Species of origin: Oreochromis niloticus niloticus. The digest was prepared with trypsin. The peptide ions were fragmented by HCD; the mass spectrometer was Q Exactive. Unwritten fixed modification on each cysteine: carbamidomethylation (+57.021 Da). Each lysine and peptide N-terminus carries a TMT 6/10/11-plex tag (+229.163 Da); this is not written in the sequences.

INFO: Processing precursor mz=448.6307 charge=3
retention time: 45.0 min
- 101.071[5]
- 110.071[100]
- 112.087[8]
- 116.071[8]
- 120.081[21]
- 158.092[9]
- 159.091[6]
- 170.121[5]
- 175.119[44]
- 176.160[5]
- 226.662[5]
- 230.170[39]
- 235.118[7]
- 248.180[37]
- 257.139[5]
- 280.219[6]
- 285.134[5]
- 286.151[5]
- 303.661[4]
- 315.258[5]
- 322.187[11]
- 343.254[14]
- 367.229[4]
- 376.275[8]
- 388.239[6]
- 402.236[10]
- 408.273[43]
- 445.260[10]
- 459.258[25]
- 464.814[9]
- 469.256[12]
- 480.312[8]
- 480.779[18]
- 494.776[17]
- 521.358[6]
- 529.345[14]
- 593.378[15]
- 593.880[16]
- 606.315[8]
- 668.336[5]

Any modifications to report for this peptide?
None to report.

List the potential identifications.
KLDILQR
Conf.: 0.85
Alternatives: KLDLLQR - 0.15

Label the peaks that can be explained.
101.07: immonium Q, 112.09: immonium R-NH3, 158.09: y1-NH3, 175.12: y1, 230.17: cleaved tag, 286.15: y2-NH3, 408.27: b3^2+, 464.81: b4^2+, 521.36: b5^2+, 529.35: y4

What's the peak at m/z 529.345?
At m/z 529.345: y4, corresponding to the last 4 residues (ILQR), charge 1+.

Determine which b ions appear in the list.
b3, b4 and b5.